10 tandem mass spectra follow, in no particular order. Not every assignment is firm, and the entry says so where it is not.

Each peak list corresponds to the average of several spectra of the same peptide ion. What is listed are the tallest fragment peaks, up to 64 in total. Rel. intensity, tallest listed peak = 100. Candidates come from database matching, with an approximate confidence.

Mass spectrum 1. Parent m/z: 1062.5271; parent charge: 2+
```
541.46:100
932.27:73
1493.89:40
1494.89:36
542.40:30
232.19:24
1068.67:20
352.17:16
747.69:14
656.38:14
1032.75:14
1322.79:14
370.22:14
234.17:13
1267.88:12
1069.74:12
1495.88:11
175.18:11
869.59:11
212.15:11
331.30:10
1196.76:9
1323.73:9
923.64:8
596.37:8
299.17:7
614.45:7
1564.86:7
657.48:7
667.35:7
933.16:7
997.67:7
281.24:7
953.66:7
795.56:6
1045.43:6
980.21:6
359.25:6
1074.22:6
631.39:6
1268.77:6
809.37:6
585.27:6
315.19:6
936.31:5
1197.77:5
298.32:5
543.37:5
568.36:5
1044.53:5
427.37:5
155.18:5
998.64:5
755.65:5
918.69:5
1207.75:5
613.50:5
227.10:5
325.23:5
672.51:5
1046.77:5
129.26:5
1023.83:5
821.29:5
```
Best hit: NFPGGSAPEAQAQNVDPLVGR [0.99]
Peak labels: 175.18 -> y1, 232.19 -> y2, 234.17 -> a2, 331.30 -> y3 or a3, 359.25 -> b3, 427.37 -> y4-NH3, 541.46 -> y5, 542.40 -> y5 M+1, 613.50 -> b7-H2O, 614.45 -> b7-NH3, 631.39 -> b7, 656.38 -> y6, 657.48 -> y6 M+1, 747.69 -> y14^2, 755.65 -> y7, 869.59 -> y8, 932.27 -> y19^2, 997.67 -> y9, 998.64 -> y9 M+1, 1068.67 -> y10, 1069.74 -> y10 M+1, 1196.76 -> y11, 1197.77 -> y11 M+1, 1267.88 -> y12, 1268.77 -> y12 M+1, 1493.89 -> y14, 1494.89 -> y14 M+1, 1564.86 -> y15

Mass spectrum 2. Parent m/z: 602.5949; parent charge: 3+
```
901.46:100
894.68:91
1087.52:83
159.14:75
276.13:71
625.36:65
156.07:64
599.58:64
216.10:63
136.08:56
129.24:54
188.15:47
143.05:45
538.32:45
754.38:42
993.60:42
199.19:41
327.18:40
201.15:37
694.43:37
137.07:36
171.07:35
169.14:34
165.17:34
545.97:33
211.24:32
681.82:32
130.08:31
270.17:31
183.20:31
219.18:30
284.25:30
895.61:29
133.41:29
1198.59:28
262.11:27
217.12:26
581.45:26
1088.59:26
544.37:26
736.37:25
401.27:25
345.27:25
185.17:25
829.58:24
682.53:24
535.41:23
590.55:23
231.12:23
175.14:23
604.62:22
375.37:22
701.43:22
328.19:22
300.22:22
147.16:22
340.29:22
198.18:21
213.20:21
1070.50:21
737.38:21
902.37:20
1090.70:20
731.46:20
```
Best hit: NTEVFQWFESHMNH [0.99]
Peak labels: 156.07 -> y1, 159.14 -> immonium W, 188.15 -> a2, 198.18 -> b2-H2O, 199.19 -> b2-NH3, 201.15 -> y3^2, 216.10 -> b2, 270.17 -> y2, 327.18 -> b3-H2O, 345.27 -> b3, 401.27 -> y3, 535.41 -> y8-H2O^2, 538.32 -> y4, 544.37 -> y8^2, 625.36 -> y5, 681.82 -> y10^2, 694.43 -> b11-H2O^2, 701.43 -> b6-H2O, 731.46 -> y11^2, 736.37 -> y6-H2O, 754.38 -> y6, 901.46 -> y7, 902.37 -> y7 M+1, 1070.50 -> y8-NH3, 1087.52 -> y8, 1088.59 -> y8 M+1, 1198.59 -> y9-NH3

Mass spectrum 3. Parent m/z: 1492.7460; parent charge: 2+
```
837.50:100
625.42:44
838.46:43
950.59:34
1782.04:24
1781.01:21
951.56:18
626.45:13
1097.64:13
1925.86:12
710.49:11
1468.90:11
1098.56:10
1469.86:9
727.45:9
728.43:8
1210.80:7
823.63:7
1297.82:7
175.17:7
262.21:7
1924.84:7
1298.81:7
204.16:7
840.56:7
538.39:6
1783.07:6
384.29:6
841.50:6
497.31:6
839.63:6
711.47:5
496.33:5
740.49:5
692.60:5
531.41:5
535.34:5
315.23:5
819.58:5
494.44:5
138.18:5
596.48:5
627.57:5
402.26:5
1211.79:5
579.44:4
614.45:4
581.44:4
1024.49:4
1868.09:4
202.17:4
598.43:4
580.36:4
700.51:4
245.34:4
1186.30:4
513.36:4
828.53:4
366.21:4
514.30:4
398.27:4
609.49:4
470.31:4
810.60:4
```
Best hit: LSNSLETLTTGSPSQGNSLFLPDSYLSR [0.99]
Peak labels: 175.17 -> y1, 245.34 -> y2-NH3, 262.21 -> y2, 315.23 -> b3, 384.29 -> b4-H2O, 402.26 -> b4, 497.31 -> b5-H2O, 538.39 -> y4, 625.42 -> y5, 727.45 -> b7-H2O, 740.49 -> y6, 819.58 -> y7-H2O, 837.50 -> y7, 838.46 -> y7 M+1, 840.56 -> b8-H2O, 950.59 -> y8, 951.56 -> y8 M+1, 1097.64 -> y9, 1098.56 -> y9 M+1, 1210.80 -> y10, 1211.79 -> y10 M+1, 1297.82 -> y11, 1298.81 -> y11 M+1, 1468.90 -> y13, 1469.86 -> y13 M+1, 1781.01 -> y16, 1782.04 -> y16 M+1, 1868.09 -> y17

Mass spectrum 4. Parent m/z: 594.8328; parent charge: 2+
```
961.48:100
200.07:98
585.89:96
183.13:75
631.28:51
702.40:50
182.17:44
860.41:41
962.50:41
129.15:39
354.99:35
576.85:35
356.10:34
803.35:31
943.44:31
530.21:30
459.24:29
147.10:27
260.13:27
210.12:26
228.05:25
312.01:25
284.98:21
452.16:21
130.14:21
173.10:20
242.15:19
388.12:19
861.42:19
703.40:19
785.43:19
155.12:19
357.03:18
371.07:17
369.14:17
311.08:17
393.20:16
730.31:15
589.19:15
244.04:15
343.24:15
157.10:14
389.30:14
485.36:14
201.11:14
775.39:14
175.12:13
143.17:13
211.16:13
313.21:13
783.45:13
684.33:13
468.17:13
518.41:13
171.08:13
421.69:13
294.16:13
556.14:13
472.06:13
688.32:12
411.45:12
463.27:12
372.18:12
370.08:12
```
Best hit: QVTGTATAAQLK [0.99]
Peak labels: 147.10 -> y1, 200.07 -> a2, 210.12 -> b2-H2O, 228.05 -> b2, 242.15 -> y2-H2O, 260.13 -> y2, 311.08 -> b3-H2O, 312.01 -> b3-NH3, 369.14 -> b4-NH3, 388.12 -> y3, 459.24 -> y4, 530.21 -> y5, 585.89 -> precursor-H2O^2, 631.28 -> y6, 684.33 -> y7-H2O, 702.40 -> y7, 703.40 -> y7 M+1, 730.31 -> b8, 785.43 -> y8-H2O, 803.35 -> y8, 860.41 -> y9, 861.42 -> y9 M+1, 961.48 -> y10, 962.50 -> y10 M+1

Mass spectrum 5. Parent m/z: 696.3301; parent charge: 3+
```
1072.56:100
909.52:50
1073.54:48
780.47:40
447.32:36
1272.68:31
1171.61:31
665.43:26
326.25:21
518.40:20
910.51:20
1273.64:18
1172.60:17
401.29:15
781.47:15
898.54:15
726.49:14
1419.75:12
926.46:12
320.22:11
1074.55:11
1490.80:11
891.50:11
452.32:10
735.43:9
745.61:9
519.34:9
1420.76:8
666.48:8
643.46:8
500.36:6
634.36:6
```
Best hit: N(deam)GPVEVAFTVYEDFAHYK [0.99]
Peak labels: 447.32 -> y3, 500.36 -> y4-H2O, 518.40 -> y4, 519.34 -> y4 M+1, 665.43 -> y5, 666.48 -> y5 M+1, 780.47 -> y6, 781.47 -> y6 M+1, 891.50 -> y7-H2O, 898.54 -> b9-H2O, 909.52 -> y7, 910.51 -> y7 M+1, 1072.56 -> y8, 1073.54 -> y8 M+1, 1171.61 -> y9, 1172.60 -> y9 M+1, 1272.68 -> y10, 1273.64 -> y10 M+1, 1419.75 -> y11, 1420.76 -> y11 M+1, 1490.80 -> y12

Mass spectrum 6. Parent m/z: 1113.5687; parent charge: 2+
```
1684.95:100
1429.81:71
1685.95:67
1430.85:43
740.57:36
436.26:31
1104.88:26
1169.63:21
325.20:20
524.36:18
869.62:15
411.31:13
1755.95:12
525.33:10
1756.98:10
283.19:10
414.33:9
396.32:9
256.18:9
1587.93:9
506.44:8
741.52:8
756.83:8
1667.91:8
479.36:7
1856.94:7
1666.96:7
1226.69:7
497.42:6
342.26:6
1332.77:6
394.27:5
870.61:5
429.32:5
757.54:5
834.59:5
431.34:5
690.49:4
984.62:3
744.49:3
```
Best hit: QAGLTAPGTPYGGWEGPGIQLR [0.90]
Peak labels: 342.26 -> a4, 524.36 -> b6-H2O, 740.57 -> y7, 741.52 -> y7 M+1, 869.62 -> y8, 870.61 -> y8 M+1, 1104.88 -> precursor-H2O^2, 1169.63 -> y11, 1332.77 -> y12, 1429.81 -> y13, 1430.85 -> y13 M+1, 1587.93 -> y15, 1666.96 -> y16-H2O, 1684.95 -> y16, 1685.95 -> y16 M+1, 1755.95 -> y17, 1756.98 -> y17 M+1, 1856.94 -> y18

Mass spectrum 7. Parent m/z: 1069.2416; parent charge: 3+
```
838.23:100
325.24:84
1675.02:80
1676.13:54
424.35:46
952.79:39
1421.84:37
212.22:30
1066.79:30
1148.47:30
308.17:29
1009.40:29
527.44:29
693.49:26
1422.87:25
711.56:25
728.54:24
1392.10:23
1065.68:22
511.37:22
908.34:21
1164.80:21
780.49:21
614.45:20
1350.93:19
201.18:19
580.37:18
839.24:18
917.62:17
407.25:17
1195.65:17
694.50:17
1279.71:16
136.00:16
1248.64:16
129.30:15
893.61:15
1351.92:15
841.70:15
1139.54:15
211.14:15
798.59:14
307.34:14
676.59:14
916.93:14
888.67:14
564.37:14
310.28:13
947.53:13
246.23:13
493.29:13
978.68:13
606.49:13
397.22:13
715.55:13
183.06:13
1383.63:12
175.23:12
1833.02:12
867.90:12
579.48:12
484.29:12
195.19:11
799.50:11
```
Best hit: NPLVSSLSLYDIAGTPGVAADVSHINSPALVK [0.99]
Peak labels: 195.19 -> b2-NH3, 212.22 -> b2, 246.23 -> y2, 307.34 -> b3-H2O, 308.17 -> b3-NH3 or y6^2, 325.24 -> b3, 407.25 -> b4-NH3, 424.35 -> b4, 493.29 -> b5-H2O, 511.37 -> b5, 527.44 -> y5, 580.37 -> b6-H2O, 614.45 -> y6, 693.49 -> b7-H2O, 728.54 -> y7, 780.49 -> b8-H2O or y16-H2O^2, 798.59 -> b8, 838.23 -> y17^2, 841.70 -> y8, 888.67 -> y18^2, 916.93 -> y19^2, 952.79 -> y20^2, 978.68 -> y9, 1009.40 -> y21^2, 1065.68 -> y10, 1066.79 -> y22^2, 1148.47 -> y23^2, 1164.80 -> y11, 1248.64 -> y25^2, 1279.71 -> y12, 1350.93 -> y13, 1351.92 -> y13 M+1, 1392.10 -> y28^2, 1421.84 -> y14, 1422.87 -> y14 M+1, 1675.02 -> y17, 1676.13 -> y17 M+1, 1833.02 -> y19

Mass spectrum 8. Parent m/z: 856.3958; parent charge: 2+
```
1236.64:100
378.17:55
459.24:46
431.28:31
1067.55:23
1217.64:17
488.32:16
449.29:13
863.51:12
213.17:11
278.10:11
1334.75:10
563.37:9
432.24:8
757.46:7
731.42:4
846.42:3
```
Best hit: M(ox)ETVPAGFDADTGVASK [0.60] / none of these [0.40]
Peak labels: 378.17 -> b3, 449.29 -> a4, 459.24 -> b4-H2O, 731.42 -> y8-NH3, 846.42 -> y9-NH3, 863.51 -> y9, 1067.55 -> y11, 1217.64 -> y13-H2O, 1334.75 -> y14

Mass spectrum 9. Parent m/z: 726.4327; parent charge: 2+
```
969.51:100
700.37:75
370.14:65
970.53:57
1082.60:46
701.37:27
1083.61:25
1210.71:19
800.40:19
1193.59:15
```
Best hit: QLQIGLVSPQQIK [0.90]
Source protein: DNA-directed RNA polymerase subunit beta' (rpoC1, P16024) | Residues: 9-21
Peak labels: 370.14 -> b3, 700.37 -> y6, 701.37 -> y6 M+1, 969.51 -> y9, 970.53 -> y9 M+1, 1082.60 -> y10, 1083.61 -> y10 M+1, 1193.59 -> y11-NH3, 1210.71 -> y11

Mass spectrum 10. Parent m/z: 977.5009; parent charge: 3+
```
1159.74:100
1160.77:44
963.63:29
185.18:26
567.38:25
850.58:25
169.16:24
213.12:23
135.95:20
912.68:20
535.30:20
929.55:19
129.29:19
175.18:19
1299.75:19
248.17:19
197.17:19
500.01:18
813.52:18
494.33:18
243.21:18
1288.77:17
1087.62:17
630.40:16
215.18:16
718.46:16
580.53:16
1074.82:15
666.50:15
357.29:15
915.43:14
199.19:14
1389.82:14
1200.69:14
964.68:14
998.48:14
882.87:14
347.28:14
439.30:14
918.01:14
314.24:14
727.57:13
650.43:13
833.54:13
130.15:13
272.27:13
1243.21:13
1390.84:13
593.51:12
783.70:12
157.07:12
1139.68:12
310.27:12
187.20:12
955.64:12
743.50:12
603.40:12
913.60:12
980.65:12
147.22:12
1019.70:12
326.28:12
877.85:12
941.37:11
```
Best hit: LVPTDNSDLGESALETEPVIEQVFVTK [0.99]
Peak labels: 147.22 -> y1, 185.18 -> a2, 213.12 -> b2, 248.17 -> y2, 310.27 -> b3, 347.28 -> y3, 494.33 -> y4, 580.53 -> y10^2, 593.51 -> y5, 650.43 -> b13^2, 833.54 -> y7-NH3, 850.58 -> y7, 955.64 -> b9, 963.63 -> y8, 964.68 -> y8 M+1, 1159.74 -> y10, 1160.77 -> y10 M+1, 1288.77 -> y11, 1299.75 -> b13, 1389.82 -> y12, 1390.84 -> y12 M+1

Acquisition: organism=Zea mays. Fragmentation was done with HCD. Fragment masses are of low resolution, good to about 0.5 m/z.